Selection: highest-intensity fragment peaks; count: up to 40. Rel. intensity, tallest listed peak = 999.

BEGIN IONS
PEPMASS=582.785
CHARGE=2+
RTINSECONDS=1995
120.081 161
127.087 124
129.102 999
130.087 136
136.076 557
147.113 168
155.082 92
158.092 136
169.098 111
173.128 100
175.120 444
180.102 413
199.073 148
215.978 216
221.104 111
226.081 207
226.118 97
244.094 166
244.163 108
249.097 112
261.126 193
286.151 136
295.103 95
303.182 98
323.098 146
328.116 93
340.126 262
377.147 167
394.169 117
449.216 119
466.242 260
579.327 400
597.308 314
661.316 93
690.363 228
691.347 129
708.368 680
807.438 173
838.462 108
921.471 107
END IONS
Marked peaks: 175.120 y1 +R | 303.182 y2 +Q | 466.242 y3 +Y | 579.327 y4 +L | 708.368 y5 +E | 807.438 y6 +V | 244.094 b2 +EN | 158.092 y1-NH3 | 286.151 y2-NH3 | 449.216 y3-NH3 | 690.363 y5-H2O | 691.347 y5-NH3 | 226.081 b2-H2O | 340.126 b3-H2O | 136.076 Imm-Y
Top hit: ENNVELYQR
Match confidence: 99%
Chemical formula: C49H77N15O18; Matched intensity: 47%; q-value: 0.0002; Measured neutral mass: 1163.555 Da; Residues whose order the peaks leave open: E1-N2

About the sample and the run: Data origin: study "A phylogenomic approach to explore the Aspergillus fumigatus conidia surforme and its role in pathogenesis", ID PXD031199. The proteins had been digested by trypsin. Data were collected on Q Exactive HF.